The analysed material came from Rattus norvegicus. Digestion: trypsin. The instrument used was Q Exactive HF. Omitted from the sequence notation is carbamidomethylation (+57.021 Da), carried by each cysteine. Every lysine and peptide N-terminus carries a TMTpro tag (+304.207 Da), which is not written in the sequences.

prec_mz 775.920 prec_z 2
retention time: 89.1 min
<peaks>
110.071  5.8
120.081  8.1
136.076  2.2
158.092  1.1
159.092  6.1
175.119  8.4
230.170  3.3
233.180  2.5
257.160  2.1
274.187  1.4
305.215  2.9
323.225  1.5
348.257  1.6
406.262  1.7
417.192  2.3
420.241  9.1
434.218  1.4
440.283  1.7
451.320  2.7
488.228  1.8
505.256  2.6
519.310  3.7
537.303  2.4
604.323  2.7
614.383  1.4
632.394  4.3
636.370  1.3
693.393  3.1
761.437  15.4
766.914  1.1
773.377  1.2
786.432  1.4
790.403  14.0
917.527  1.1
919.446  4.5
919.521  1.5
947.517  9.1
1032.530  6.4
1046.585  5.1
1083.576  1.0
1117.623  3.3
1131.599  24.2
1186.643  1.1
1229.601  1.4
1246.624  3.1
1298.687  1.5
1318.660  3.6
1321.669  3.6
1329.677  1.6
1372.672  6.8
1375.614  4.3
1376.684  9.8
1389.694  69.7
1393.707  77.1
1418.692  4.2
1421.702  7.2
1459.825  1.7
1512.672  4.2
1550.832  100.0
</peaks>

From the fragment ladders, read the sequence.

For precursor m/z 775.920 and charge 2+: neutral mass 1549.825 Da.

In the y series, reading runs from the C-terminus and begins at water plus a proton (19.018):
y1 175.119: +156.101 = R
y2 274.187: +99.068 = V
y3 434.218: +160.031 = C(+57.02)
y4 505.256: +71.038 = A
y5 604.323: +99.067 = V
y6 790.403: +186.080 = W
y7 919.446: +129.043 = E
y8 1032.530: +113.084 = L/I
y9 1131.599: +99.069 = V
Spacing between the final y ion and MH+: 419.23 = D with the terminal +304.21

Start at 1.007 (a proton) and follow the b series from the N-terminus:
b1 420.241: +419.234 = D with the terminal +304.21
b2 519.310: +99.069 = V
b3 632.394: +113.084 = L/I
b4 761.437: +129.043 = E
b5 947.517: +186.080 = W
b6 1046.585: +99.068 = V
b7 1117.623: +71.038 = A
MH+ less water exceeds the last b ion by 415.20, corresponding to a gap, left open

Assigned peptide DVLEWVACVR, theoretical mass 1549.825 Da. These steps cannot tell L from I.

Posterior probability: 0.99
Peak identities:
y1-17	158.092
W immonium	159.092
y1	175.119
y2-17	257.160
y2	274.187
cleaved tag	305.215
y3-17	417.192
b1	420.241
y3	434.218
y4-17	488.228
y4	505.256
b2	519.310
y5	604.323
b3-18	614.383
b3	632.394
b4	761.437
parent-18(2+)	766.914
y6-17	773.377
y6	790.403
y7	919.446
a5	919.521
b5	947.517
y8	1032.530
b6	1046.585
b7	1117.623
y9	1131.599
parent	1550.832